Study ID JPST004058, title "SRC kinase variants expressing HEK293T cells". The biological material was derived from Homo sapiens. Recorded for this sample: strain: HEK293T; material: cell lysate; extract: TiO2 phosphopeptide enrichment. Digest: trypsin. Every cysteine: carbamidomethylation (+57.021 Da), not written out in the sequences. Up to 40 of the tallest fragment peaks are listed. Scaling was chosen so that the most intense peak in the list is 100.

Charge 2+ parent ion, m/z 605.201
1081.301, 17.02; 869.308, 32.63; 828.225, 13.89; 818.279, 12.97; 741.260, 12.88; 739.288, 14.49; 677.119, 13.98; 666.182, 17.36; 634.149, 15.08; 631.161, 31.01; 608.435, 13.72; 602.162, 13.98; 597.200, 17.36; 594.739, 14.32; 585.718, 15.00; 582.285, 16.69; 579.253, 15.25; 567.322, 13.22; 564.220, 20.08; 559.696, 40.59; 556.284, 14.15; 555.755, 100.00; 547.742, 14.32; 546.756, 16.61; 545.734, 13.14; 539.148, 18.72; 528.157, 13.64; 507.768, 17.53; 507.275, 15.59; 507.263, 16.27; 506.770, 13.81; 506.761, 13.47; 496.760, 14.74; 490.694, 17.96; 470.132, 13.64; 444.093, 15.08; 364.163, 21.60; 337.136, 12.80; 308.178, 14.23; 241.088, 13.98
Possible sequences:
- PY[Phospho]ECTDCGK | toss-up
Assignments:
364.163  y3
869.308  y7
470.132  b3
828.225  b6-H2O